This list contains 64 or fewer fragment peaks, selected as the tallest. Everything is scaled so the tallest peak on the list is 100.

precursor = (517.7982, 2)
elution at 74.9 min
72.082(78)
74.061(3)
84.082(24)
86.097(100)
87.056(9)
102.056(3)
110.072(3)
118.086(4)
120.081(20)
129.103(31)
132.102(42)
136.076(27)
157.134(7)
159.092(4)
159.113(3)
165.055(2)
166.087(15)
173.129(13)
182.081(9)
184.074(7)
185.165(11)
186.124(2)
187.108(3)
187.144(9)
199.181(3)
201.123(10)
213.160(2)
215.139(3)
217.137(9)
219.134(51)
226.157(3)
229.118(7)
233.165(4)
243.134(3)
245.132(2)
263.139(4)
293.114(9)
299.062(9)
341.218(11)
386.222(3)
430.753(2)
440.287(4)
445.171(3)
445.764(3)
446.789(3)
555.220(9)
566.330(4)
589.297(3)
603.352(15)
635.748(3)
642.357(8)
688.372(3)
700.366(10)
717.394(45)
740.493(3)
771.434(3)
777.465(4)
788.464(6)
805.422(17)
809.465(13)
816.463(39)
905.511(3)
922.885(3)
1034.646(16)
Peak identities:
- imm L/I, 86.097
- imm V, 72.082
- y2, 219.134
- b6, 717.394
- y1, 132.102
- b7, 816.463
- imm Y, 136.076
- imm K-17, 84.082
- b5, 603.352
- b6-17, 700.366
- y2-18, 201.123
- TL-28 internal, 187.144
- imm N, 87.056
- a7, 788.464
- b4, 440.287
- imm T, 74.061
- TL internal, 215.139
- VS internal, 187.108
- PTLYNV internal, 688.372
- VS-28 internal, 159.113
- b2, 226.157
- PTLYN internal, 589.297
Proposed peptide: KPTLYNVSL (confident, 99%)
Chemical formula: C48H79N11O14 | Calculated monoisotopic mass: 1033.5808 Da | Error: +1.0 ppm | Intensity explained: 63% | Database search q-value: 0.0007 | Protein match: Immunoglobulin mu heavy chain (P0DOX6) | Observed mass: 1033.582 Da

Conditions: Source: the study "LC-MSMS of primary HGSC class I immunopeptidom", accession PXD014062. Biological source: Homo sapiens. Experimental condition: material: ovarian tumor tissue; clinical group: high-grade serous ovarian carcinoma; extract: MHC class I immunoprecipitated peptides (W6/32). Take into account that no protease digestion was applied to these peptides. Spectra were acquired on Q Exactive HF.